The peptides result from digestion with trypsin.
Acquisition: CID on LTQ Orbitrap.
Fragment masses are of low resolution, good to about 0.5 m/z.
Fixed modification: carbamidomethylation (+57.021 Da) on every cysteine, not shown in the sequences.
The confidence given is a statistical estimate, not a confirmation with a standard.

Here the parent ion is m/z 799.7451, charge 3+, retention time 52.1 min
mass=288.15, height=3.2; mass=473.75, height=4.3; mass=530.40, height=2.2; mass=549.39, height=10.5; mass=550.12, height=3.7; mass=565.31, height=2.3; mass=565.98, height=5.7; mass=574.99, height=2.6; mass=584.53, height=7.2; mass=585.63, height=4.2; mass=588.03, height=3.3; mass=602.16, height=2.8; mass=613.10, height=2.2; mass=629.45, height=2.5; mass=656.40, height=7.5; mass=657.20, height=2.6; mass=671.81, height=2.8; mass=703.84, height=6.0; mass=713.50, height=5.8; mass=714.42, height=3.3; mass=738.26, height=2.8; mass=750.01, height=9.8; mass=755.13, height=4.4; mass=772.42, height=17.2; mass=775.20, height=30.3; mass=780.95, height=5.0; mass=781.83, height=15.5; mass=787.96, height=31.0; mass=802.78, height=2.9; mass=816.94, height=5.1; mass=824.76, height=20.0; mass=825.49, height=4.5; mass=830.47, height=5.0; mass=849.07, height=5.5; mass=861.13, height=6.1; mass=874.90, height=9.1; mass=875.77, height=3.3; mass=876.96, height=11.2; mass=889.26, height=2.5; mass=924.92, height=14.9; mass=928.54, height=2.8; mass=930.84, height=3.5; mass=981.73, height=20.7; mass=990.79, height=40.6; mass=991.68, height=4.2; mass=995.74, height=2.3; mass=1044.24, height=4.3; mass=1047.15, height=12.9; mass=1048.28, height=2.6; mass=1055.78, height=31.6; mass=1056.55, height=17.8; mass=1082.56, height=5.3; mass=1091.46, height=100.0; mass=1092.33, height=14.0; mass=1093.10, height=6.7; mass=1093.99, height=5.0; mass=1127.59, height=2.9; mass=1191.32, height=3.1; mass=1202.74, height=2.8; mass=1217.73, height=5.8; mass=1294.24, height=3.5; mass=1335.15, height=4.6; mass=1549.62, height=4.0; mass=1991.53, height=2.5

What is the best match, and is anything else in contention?
SQAMMTVVSQTEIAKDIFELR
Estimated probability: 0.99
Other possibilities: none close

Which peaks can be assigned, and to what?
y2 288.15, y13++ 775.20, y14++ 824.76, y15++ 874.90, y16++ 924.92, y17++ 990.79, y19++ 1091.46, b5 549.39, b13++ 703.84, b16++ 861.13, b19++ 1055.78, y17-H2O++ 981.73, y19-H2O++ 1082.56, b8-H2O 830.47

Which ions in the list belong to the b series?
b5, b13, b16 and b19.

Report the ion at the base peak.
The signal at m/z 1091.46 is annotated y19++: the last 19 residues (AMMTVVSQTEIAKDIFELR), charge 2+.

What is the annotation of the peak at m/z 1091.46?
m/z 1091.46: y19++, the last 19 residues (AMMTVVSQTEIAKDIFELR), charge 2+.

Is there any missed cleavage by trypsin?
1: after K15.